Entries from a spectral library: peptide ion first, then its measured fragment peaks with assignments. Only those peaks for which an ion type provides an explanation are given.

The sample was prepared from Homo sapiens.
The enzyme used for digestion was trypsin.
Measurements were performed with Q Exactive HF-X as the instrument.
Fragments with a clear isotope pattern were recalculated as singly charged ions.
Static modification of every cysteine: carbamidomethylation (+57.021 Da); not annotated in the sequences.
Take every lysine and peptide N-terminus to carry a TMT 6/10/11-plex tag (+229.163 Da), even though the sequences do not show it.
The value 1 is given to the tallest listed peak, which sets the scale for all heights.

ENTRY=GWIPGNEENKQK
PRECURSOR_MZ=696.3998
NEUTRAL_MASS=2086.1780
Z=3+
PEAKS
159.092[0.099] (immonium W)
230.170[0.693] (whole tag)
269.124[0.031] (int. PGN)
287.191[0.201] (b1)
376.276[0.170] (y1)
445.276[0.228] (a2)
473.271[0.566] (b2)
504.334[0.061] (y2)
558.360[0.154] (a3)
586.355[0.499] (b3)
665.394[0.033] (b4-H2O)
1104.680[0.077] (y5)
1404.787[0.060] (y8)
1484.813[0.114] (y9-NH3)
1501.837[1.000] (y9)
Confidence: very high